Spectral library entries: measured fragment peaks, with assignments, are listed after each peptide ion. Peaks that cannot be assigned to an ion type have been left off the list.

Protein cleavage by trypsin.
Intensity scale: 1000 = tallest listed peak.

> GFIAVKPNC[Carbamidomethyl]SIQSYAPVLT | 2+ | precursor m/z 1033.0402
268.162,205 internal APV; 332.213,58 y3; 389.213,102 b4; 429.265,1000 y4; 431.225,111 internal YAPV;
450.198,61 internal QSYA; 488.282,593 b5; 500.300,869 y5; 572.245,90 internal PNC[Carbamidomethyl]SI; 658.349,161 b12++;
663.353,106 y6; 693.344,69 b13-NH3++; 701.860,73 b13++; 750.407,61 y7; 774.881,79 b14-NH3++;
858.926,65 b16-NH3++; 867.421,61 b16++; 878.455,109 y8; 1024.033,121 parent-H2O++; 1187.628,230 b11;
1636.807,781 b15; 1946.012,520 b18; 2065.060,833 parent
Estimated confidence: firm

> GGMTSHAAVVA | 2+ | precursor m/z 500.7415
320.127,14 internal MTS; 326.145,20 internal TSH; 347.134,23 b4; 367.172,19 internal SHAA; 379.205,14 internal HAAV;
406.685,72 b9++; 543.229,90 a6; 553.209,30 b6-H2O; 571.224,82 b6; 624.249,27 b7-H2O;
642.260,218 b7; 654.357,12 y7; 685.301,59 a8; 695.294,55 b8-H2O; 713.298,711 b8;
755.391,23 y8; 784.371,145 a9; 794.358,86 b9-H2O; 812.365,1000 b9; 883.432,10 a10;
911.435,79 b10
Estimated confidence: firm

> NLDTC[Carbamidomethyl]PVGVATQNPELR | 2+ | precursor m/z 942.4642
343.160,20 b3; 444.203,24 b4; 514.292,65 y4; 604.234,190 b5; 628.337,16 y5;
640.842,25 y12++; 701.293,13 b6; 720.858,38 y13++; 756.398,32 y6; 800.360,69 b7;
828.904,19 y15++; 857.447,17 y7; 928.486,37 y8; 956.445,63 b9; 1027.551,15 y9;
1084.582,45 y10; 1280.693,37 y12; 1883.921,1000 parent
Estimated confidence: firm